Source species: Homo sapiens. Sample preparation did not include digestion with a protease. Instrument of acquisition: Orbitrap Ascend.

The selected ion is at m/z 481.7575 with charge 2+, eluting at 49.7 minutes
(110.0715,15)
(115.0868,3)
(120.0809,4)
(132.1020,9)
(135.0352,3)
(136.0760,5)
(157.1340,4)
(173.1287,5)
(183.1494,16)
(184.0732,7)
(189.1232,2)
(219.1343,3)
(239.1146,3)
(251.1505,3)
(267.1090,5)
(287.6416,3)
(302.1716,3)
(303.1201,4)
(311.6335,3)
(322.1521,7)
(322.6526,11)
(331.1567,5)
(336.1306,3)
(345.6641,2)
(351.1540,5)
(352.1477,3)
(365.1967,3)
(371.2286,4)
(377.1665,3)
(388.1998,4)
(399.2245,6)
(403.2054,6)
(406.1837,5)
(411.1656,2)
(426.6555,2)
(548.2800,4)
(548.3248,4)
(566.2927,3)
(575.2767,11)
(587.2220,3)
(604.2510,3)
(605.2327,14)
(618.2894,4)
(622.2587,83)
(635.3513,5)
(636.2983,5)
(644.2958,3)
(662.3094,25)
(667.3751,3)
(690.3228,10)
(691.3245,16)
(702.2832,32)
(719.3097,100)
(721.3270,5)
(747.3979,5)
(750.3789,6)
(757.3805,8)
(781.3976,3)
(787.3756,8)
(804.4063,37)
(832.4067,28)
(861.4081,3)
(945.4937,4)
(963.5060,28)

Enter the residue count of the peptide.
A total of 9 residues.

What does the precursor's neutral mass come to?
961.500 Da. Working: subtract the proton mass 1.00728 from the m/z, then multiply by 2.

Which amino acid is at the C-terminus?
Leucine or isoleucine (L/I)

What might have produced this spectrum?
SEHGPNPIL-[Amidated]
Estimated probability: 95%

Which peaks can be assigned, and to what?
110.0715  immonium H
239.1146  internal-EH-28
267.1090  internal-EH
303.1201  b6-17(2+)
311.6335  b6(2+)
336.1306  b3-18
351.1540  b7-18(2+)
406.1837  internal-HGPN
411.1656  b4
604.2510  b6-18
605.2327  b6-17
622.2587  b6
702.2832  b7-17
719.3097  b7
804.4063  a8
832.4067  b8

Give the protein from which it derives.
Histone deacetylase 7 (HDAC7, Q8WUI4), residues 215 to 223.

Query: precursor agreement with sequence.
The calculated m/z is 481.7563, so the error is +2.4 ppm.